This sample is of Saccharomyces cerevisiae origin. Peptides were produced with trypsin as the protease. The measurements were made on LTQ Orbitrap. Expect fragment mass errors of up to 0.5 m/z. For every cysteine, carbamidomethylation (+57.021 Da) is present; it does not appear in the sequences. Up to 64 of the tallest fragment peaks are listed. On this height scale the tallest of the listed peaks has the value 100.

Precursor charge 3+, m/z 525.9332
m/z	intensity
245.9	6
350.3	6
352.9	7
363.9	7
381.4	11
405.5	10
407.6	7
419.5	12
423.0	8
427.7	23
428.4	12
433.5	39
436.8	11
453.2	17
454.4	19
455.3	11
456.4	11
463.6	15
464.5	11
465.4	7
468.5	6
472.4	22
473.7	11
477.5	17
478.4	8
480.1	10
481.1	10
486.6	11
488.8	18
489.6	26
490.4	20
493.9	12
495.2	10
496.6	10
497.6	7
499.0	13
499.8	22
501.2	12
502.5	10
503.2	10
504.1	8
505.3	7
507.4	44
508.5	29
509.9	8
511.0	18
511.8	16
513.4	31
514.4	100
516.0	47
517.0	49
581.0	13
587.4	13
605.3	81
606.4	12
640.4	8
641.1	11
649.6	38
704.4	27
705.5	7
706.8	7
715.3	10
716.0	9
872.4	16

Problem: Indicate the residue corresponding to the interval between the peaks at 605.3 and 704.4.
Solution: The peaks are 99.1 apart, matching valine (V) with residue mass 99.1.

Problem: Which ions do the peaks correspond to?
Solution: 605.3 y5 | 704.4 y6 +V | 352.9 y6^2 | 473.7 y8^2 +NQ | 581.0 y10^2 +TI | 649.6 y11^2 +H | 433.5 y11^3 | 706.8 y12^2 +D | 872.4 b7 | 436.8 b7^2 | 363.9 b6-18^2 | 587.4 b10^2 or y5-18 | 606.4 y5+i | 705.5 y6+i

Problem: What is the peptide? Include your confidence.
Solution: YDHTINQVDSLHK(+6.02)
Confidence: 0.99
Runners-up: none close